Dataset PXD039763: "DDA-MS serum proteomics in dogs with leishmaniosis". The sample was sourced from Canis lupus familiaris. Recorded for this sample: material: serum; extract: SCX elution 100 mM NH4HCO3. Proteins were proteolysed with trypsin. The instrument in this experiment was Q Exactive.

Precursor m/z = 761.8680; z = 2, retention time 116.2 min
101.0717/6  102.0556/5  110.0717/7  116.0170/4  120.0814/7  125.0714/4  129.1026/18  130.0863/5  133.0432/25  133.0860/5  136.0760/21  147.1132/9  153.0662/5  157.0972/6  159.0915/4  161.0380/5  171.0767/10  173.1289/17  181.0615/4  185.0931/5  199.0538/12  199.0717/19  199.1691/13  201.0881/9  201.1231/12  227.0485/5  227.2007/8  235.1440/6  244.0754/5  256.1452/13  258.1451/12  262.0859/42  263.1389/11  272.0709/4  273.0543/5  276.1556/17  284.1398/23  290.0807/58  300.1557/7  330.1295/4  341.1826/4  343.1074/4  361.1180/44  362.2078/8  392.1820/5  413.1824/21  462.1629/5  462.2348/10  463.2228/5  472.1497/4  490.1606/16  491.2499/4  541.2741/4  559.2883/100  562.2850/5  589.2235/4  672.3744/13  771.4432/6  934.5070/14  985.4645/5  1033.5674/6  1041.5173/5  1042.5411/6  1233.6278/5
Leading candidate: C[Carbamidomethyl]EAEVYVIPWEK
Match confidence: 99%
PTMs: carbamidomethylation on C1 | Molecular formula: C70H103N15O21S | Monoisotopic mass: 1521.7174 Da | Error: +2.7 ppm | Bond coverage: 10 of 11
Matched peaks: y4 (559.2883); b2 (290.0807); b3 (361.1180); a2 (262.0859); a1 (133.0432); int. PW (284.1398); int. PWE (413.1824); immonium Y (136.0760); y1-H2O (129.1026); y2 (276.1556); b4 (490.1606); y7 (934.5070); int. PW-CO (256.1452); y5 (672.3744); y2-H2O (258.1451); int. VY (263.1389); y3 (462.2348); y1 (147.1132); int. EA (201.0881); int. VYV (362.2078); int. AEV (300.1557); int. VY-CO (235.1440); y6 (771.4432); y8 (1033.5674); int. EVY (392.1820); y1-NH3 (130.0863); int. AEVY (463.2228); a4 (462.1629); immonium E (102.0556); immonium W (159.0915); y4-H2O (541.2741); b4-H2O (472.1497); b3-H2O (343.1074); b2-H2O (272.0709); int. EVYV (491.2499); int. EAE (330.1295); b5 (589.2235)